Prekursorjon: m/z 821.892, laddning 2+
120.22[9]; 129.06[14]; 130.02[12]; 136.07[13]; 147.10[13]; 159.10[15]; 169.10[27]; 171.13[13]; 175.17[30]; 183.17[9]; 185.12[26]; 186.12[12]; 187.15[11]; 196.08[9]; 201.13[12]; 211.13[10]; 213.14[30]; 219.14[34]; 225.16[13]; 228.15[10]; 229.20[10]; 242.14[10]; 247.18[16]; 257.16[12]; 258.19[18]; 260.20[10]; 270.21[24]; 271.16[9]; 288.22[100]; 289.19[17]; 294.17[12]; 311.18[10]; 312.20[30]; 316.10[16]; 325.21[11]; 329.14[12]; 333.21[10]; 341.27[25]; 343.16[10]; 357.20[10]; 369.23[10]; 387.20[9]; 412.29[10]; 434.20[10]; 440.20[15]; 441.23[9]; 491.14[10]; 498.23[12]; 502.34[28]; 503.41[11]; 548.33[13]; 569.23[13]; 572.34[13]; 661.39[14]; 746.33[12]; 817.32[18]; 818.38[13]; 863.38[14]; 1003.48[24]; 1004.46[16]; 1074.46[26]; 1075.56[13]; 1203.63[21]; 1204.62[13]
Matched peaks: none made
Sequence: unidentified

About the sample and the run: Sample: Mus musculus. For these measurements the instrument was Orbitrap Fusion Lumos. Fragment m/z values are accurate only to about 0.5.